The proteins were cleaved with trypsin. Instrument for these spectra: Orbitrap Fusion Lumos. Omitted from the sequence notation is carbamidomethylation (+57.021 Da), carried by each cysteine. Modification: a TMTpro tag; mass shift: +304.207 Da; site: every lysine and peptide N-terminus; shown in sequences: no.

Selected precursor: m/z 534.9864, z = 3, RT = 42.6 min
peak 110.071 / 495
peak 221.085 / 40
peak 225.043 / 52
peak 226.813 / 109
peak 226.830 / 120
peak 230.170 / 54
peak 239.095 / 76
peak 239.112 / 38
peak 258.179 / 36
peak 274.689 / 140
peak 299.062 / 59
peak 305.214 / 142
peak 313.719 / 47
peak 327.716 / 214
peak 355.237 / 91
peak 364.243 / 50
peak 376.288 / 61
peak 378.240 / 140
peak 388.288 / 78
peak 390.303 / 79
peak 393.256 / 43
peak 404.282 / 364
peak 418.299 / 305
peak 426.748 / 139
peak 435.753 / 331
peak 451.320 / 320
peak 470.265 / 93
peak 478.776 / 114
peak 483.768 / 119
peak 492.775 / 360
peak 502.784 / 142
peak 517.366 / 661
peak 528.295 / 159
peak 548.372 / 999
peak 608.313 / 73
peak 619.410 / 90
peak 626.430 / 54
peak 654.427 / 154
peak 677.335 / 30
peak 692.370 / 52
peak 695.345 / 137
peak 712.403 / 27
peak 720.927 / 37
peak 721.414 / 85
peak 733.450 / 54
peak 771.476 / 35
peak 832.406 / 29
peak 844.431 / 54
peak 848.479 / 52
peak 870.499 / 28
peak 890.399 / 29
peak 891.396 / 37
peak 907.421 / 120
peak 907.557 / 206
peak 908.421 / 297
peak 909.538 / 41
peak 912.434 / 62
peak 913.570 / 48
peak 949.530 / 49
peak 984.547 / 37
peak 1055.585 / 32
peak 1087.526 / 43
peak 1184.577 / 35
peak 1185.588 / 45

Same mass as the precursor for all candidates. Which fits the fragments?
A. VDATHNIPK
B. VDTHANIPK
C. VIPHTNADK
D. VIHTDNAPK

Which one? D, VIHTDNAPK.

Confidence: 0.99
Annotation: 110.071 (imm(H)), 239.112 (internal-HT), 274.689 (y2^2+), 305.214 (whole tag), 327.716 (b3^2+), 376.288 (a1), 378.240 (b4^2+), 404.282 (b1), 426.748 (b5-18^2+), 435.753 (b5^2+), 451.320 (y1), 483.768 (b6-18^2+), 492.775 (b6^2+), 517.366 (b2), 528.295 (b7^2+), 548.372 (y2), 619.410 (y3), 626.430 (a3), 654.427 (b3), 733.450 (y4), 848.479 (y5), 870.499 (b5), 949.530 (y6), 984.547 (b6), 1055.585 (b7)